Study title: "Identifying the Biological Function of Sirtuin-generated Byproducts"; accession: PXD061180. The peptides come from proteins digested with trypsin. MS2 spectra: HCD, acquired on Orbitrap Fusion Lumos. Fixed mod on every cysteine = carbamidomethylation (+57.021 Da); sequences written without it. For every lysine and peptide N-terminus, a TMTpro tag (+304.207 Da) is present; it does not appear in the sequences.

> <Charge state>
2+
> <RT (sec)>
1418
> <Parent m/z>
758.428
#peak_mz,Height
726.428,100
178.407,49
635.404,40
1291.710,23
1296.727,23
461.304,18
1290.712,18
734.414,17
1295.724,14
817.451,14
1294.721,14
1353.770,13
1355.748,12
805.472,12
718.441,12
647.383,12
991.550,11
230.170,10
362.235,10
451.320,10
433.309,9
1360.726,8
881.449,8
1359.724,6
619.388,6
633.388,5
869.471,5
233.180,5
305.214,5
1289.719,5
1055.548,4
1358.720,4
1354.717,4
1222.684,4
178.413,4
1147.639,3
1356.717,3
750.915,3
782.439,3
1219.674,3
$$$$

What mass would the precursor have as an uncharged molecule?
1514.841 Da, calculated as (m/z − 1.00728) × 2.

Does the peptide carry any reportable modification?
Yes, it bears oxidation on M5.

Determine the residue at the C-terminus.
K (lysine).

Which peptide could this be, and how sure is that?
GVWSM[Oxidation]PSK (confident)

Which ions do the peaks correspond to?
m/z 451.32: y1+
m/z 635.40: y3+
m/z 782.44: y4+
m/z 869.47: y5+
m/z 1055.55: y6+
m/z 362.24: b1+
m/z 461.30: b2+
m/z 647.38: b3+
m/z 734.41: b4+
m/z 881.45: b5+
m/z 718.44: y4-CH4SO+
m/z 805.47: y5-CH4SO+
m/z 991.55: y6-CH4SO+
m/z 817.45: b5-CH4SO+
m/z 433.31: a2+
m/z 619.39: a3+
m/z 726.43: parent-CH4SO++
m/z 305.21: intact tag

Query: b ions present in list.
b1, b2, b3, b4 and b5.